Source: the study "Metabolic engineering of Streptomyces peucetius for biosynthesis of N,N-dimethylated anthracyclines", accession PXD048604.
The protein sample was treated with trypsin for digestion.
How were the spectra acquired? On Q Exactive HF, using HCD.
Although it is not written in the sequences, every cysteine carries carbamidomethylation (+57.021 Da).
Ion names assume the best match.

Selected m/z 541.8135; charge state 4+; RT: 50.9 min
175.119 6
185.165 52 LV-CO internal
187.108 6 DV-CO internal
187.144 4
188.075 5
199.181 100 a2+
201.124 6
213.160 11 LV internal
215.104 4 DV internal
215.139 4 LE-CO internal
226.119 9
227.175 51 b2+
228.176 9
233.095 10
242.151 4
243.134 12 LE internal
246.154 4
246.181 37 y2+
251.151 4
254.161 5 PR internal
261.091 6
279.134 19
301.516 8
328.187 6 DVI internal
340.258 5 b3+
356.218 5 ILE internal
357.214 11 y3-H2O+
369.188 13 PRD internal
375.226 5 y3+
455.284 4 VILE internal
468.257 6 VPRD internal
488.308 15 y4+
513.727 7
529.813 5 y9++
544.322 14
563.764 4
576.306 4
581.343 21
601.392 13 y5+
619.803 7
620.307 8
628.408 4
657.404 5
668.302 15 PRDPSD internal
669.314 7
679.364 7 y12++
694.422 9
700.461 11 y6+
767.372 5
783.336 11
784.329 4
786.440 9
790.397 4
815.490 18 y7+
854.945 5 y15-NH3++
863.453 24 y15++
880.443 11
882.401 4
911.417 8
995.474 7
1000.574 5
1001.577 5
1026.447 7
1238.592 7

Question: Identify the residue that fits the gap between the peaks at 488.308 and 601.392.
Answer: The residue mass of leucine or isoleucine (L/I) is 113.084, which matches the gap of 113.084.

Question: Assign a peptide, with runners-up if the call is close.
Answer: LLLVPRDPSDDKDVILEVK (prob. 99%)

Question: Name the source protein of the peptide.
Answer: Peptide chain release factor 1 (prfA, A0ABY6ICG0), residues 91 to 109.

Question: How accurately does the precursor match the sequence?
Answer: Using the theoretical m/z of 541.8110, one obtains an error of +4.5 ppm.

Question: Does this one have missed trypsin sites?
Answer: The chain stayed uncut after R6 and K12, which makes 2.